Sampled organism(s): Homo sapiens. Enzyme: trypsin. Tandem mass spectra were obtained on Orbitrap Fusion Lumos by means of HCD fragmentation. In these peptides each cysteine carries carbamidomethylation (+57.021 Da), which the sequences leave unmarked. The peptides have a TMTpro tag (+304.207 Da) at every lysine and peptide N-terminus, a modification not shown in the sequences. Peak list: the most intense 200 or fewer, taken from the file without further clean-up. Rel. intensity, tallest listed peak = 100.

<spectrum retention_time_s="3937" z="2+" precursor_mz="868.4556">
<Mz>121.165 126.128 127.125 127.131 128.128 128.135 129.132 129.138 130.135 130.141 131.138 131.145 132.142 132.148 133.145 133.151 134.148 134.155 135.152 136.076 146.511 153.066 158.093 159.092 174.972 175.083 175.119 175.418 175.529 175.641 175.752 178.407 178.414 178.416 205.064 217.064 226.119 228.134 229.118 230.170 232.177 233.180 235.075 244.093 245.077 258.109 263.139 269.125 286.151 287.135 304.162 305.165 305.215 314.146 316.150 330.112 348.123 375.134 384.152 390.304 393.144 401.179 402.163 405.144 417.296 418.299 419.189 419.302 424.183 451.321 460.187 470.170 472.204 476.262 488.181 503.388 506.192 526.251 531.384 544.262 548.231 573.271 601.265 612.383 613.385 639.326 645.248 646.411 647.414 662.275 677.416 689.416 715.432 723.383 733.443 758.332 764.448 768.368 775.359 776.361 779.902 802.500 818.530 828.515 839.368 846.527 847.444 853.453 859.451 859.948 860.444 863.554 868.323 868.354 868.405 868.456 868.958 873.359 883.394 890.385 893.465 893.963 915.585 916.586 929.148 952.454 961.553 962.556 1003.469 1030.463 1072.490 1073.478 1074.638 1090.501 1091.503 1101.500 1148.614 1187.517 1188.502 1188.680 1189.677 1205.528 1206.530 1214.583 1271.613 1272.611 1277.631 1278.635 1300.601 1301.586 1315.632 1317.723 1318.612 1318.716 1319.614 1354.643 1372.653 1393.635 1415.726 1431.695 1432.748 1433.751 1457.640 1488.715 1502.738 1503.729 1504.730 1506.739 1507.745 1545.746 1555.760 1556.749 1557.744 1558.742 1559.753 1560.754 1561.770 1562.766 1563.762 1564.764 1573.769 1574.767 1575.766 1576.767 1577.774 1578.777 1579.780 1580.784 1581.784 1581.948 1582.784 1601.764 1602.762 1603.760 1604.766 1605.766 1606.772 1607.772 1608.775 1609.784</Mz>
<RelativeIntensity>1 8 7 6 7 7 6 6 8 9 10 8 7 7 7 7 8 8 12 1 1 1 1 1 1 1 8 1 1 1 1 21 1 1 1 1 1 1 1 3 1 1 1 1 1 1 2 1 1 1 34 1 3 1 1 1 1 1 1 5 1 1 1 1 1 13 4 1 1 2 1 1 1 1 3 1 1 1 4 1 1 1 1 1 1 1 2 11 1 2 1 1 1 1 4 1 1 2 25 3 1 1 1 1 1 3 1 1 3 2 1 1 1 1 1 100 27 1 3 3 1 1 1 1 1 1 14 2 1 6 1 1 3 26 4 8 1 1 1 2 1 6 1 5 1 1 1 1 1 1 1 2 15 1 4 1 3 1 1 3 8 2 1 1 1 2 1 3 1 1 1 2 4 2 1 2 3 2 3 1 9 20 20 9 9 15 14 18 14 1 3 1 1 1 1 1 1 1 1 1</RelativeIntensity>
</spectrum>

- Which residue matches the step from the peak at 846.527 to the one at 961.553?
  It works out to 115.026, which fits aspartate (D) (residue mass 115.027).

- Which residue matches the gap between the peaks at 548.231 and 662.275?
  The separation is 114.044, consistent with asparagine (N) at residue mass 114.043.

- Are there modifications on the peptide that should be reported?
  No, none to report.

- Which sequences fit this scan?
  ILDSLDLNEDER (confidence 0.99)

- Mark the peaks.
  tag reporter = 126.128 | tag reporter = 127.125 | tag reporter = 127.131 | tag reporter = 128.128 | tag reporter = 128.135 | tag reporter = 129.132 | tag reporter = 129.138 | tag reporter = 130.135 | tag reporter = 130.141 | tag reporter = 131.138 | tag reporter = 131.145 | tag reporter = 132.142 | tag reporter = 132.148 | tag reporter = 133.145 | tag reporter = 133.151 | tag reporter = 134.148 | tag reporter = 134.155 | tag reporter = 135.152 | y1-NH3+ = 158.093 | y1+ = 175.119 | LN internal = 228.134 | LD internal = 229.118 | NE internal = 244.093 | ED internal = 245.077 | y2-H2O+ = 286.151 | y2-NH3+ = 287.135 | y2+ = 304.162 | y2+ iso1 = 305.165 | whole tag = 305.215 | LDS internal = 316.150 | a1+ = 390.304 | y3-H2O+ = 401.179 | y3-NH3+ = 402.163 | b1+ = 418.299 | y3+ = 419.189 | b1+ iso1 = 419.302 | DLNE internal = 472.204 | a2+ = 503.388 | b2+ = 531.384 | y4+ = 548.231 | y5-NH3+ = 645.248 | b3+ = 646.411 | b3+ iso1 = 647.414 | y5+ = 662.275 | b4-H2O+ = 715.432 | b4+ = 733.443 | y6-NH3+ = 758.332 | y6+ = 775.359 | y6+ iso1 = 776.361 | a5+ = 818.530 | b5-H2O+ = 828.515 | b5+ = 846.527 | precursor-H2O++ = 859.451 | precursor-H2O++ iso1 = 859.948 | precursor-H2O++ iso2 = 860.444 | precursor++ = 868.456 | precursor++ iso1 = 868.958 | y7-NH3+ = 873.359 | y7+ = 890.385 | b6+ = 961.553 | b6+ iso1 = 962.556 | y8+ = 1003.469 | y9-H2O+ = 1072.490 | y9-NH3+ = 1073.478 | b7+ = 1074.638 | y9+ = 1090.501 | y9+ iso1 = 1091.503 | y10-H2O+ = 1187.517 | y10-NH3+ = 1188.502 | b8+ = 1188.680 | b8+ iso1 = 1189.677 | y10+ = 1205.528 | y10+ iso1 = 1206.530 | y11-H2O+ = 1300.601 | y11-NH3+ = 1301.586 | b9+ = 1317.723 | y11+ = 1318.612 | b9+ iso1 = 1318.716 | y11+ iso1 = 1319.614 | b10-NH3+ = 1415.726 | b10+ = 1432.748 | b10+ iso1 = 1433.751

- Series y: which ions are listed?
  y1, y2, y3, y4, y5, y6, y7, y8, y9, y10 and y11.

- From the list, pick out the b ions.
  b1, b2, b3, b4, b5, b6, b7, b8, b9 and b10.

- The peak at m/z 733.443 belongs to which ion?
  The ion b4+ accounts for m/z 733.443: the first 4 residues (ILDS), charge 1+.